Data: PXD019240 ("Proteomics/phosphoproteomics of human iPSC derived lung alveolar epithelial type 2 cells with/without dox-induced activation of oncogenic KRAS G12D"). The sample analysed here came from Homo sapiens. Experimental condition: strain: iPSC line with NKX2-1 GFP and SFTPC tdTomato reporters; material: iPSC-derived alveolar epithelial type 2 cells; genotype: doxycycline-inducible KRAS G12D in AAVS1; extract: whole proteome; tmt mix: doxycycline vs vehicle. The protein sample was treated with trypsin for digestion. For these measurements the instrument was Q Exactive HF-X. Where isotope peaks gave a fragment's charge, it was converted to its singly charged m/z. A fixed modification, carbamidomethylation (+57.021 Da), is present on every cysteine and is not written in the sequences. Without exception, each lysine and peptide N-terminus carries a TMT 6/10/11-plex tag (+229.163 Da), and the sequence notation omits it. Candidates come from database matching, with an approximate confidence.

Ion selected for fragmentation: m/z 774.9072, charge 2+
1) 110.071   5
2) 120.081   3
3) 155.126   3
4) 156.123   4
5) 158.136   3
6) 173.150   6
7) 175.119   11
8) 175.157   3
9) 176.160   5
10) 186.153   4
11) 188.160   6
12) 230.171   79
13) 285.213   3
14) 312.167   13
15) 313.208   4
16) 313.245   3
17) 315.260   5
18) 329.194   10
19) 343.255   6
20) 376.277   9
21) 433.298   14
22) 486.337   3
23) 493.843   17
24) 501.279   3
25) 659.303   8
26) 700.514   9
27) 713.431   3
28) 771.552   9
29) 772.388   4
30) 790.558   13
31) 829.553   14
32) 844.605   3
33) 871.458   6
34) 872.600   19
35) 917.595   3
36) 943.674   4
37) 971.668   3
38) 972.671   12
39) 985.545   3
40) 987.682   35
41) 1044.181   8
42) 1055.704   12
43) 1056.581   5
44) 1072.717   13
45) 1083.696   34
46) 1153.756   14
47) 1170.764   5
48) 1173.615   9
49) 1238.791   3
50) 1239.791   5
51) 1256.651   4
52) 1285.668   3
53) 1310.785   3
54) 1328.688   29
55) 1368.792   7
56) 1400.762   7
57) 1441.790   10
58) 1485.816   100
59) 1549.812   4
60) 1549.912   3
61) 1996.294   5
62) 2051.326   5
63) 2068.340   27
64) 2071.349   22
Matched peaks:
175.12	y1
329.19	y3
501.28	y5
713.43	y7
312.17	y3-17
659.30	b4-64
772.39	b5-64
871.46	b6-64
230.17	tag ion
Peptide call: M(ox)GCEIVIATPGR
Probability correct: 90%
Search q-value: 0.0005
Protein: Probable ATP-dependent RNA helicase DDX23 (DDX23, Q9BUQ8)
Protein positions: 517-528
Observed mass: 1547.800 Da
Stretches of unproven order: M1-I5, V6-I7, A8-T9, P10-G11